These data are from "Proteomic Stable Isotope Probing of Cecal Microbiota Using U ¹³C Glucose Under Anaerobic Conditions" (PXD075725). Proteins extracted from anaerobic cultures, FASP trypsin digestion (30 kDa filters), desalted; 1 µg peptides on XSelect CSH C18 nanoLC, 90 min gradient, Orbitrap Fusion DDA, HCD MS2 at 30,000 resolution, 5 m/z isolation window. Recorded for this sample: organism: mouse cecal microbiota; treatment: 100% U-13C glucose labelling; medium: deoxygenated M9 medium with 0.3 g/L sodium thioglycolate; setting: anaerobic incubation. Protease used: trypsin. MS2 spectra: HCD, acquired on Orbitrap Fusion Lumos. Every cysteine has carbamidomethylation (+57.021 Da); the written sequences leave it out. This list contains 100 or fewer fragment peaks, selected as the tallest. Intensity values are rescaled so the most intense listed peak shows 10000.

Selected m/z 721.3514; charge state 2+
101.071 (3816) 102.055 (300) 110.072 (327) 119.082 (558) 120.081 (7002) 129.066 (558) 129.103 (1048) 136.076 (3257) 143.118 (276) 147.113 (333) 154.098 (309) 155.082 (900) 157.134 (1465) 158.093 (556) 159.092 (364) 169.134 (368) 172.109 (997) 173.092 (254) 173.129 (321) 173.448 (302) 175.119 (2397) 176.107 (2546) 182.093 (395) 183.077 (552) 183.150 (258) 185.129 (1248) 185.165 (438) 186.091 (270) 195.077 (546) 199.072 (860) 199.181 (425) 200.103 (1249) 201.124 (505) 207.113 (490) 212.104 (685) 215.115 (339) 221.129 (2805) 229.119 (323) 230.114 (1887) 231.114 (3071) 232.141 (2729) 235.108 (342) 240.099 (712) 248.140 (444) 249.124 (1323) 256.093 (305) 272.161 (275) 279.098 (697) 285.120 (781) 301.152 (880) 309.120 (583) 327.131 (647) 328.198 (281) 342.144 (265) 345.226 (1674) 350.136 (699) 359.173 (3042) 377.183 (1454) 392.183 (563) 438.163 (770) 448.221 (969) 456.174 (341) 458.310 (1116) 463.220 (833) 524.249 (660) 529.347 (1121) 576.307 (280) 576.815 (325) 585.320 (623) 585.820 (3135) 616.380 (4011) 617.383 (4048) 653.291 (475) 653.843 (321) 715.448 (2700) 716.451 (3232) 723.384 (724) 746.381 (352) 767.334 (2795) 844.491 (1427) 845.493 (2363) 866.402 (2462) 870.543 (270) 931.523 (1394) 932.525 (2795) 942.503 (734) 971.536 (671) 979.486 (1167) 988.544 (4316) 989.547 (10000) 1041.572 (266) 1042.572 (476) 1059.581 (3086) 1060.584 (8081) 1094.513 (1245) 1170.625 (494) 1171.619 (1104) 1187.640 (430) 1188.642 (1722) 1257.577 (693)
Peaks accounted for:
| m/z | ion |
|---|---|
| 102.055 | imm(E) |
| 120.081 | imm(F) |
| 136.076 | imm(Y) |
| 157.134 | a2 |
| 158.093 | y1-17 |
| 175.119 | y1 |
| 185.129 | b2 |
| 463.220 | b4 |
| 524.249 | y4 |
| 576.307 | b5 |
| 653.291 | y5 |
| 767.334 | y6 |
| 866.402 | y7 |
| 979.486 | y8 |
| 1094.513 | y9 |
| 1257.577 | y10 |
Leading candidate: LAYDLVNESFDR
Confidence: 99%
Other possibilities: -
Molecular formula: C64H96N16O22 | Error: -0.2 ppm | Bond coverage: 8 of 11 | Order not fixed by the main ion series: L1-A2, S9-D11